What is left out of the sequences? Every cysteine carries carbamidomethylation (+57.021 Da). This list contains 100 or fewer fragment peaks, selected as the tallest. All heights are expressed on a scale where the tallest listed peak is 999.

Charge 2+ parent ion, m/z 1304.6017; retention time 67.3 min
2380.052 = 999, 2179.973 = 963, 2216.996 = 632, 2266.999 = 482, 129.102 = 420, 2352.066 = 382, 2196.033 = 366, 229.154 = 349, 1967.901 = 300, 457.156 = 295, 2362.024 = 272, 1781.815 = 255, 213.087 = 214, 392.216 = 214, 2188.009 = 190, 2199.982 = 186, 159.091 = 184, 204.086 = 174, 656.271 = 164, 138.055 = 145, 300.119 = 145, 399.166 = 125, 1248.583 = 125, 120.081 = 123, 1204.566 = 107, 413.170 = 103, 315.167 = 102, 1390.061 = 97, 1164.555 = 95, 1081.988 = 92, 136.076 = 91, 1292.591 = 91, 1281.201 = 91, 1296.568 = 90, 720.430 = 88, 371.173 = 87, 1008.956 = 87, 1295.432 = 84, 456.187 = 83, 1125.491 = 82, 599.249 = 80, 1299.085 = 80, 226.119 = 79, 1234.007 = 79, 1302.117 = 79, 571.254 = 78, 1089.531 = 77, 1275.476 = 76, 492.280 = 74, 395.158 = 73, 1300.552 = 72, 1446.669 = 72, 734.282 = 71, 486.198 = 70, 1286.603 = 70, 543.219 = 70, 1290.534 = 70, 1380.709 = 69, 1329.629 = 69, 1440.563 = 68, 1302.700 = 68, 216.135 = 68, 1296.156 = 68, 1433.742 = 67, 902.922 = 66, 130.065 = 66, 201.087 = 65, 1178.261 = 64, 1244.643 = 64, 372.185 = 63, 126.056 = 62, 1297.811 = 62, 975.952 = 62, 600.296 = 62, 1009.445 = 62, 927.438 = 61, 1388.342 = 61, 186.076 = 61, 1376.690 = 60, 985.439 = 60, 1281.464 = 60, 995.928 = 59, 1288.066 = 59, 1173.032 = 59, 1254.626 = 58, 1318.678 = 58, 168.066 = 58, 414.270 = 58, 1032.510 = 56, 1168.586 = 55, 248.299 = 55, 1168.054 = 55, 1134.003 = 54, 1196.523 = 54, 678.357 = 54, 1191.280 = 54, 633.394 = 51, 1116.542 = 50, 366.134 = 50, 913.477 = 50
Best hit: (+42.01)-ASPDWGYDDKNGPEQWSKLYPI (prob. 0.90)
Modifications: acetylation on the N-terminus
Mass error: -1.1 ppm
Share of listed intensity explained: 39%
Bond coverage: 8 of 21
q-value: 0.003
Source protein: Carbonic anhydrase 1 (CA1, P00915)
Neutral mass: 2607.189 Da
Order not fixed by the main ion series: A1-S2, P3-D4, Y7-W16, K18-L19, P21-I22
Fragment assignments: b20 at 2380.052; b19 at 2216.996; a20 at 2352.066; y18 at 2196.033; y2 at 229.154; b20-H2O at 2362.024; y3 at 392.216; b19-NH3 at 2199.982; imm W at 159.091; b6 at 656.271; int(SPD) at 300.119; int(PDW) at 399.166; y20++ at 1204.566; b4 at 413.170; imm Y at 136.076; y6 at 720.430; int(PDWG) at 456.187; b5 at 599.249; a5 at 571.254; y18-H2O++ at 1089.531; int(SKLY) at 492.280; b4-H2O at 395.158; int(PDWGYD) at 734.282; int(SPDW) at 486.198; b2 at 201.087; y5 at 633.394

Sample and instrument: The sample is from Homo sapiens. Recorded for this sample: material: jejunum biopsy tissue; extract: peptides, guanidine HCl homogenate, acetonitrile precipitation, HLB solid phase extraction, reduced and alkylated. The samples were not digested with a protease. Spectra were acquired on Q Exactive.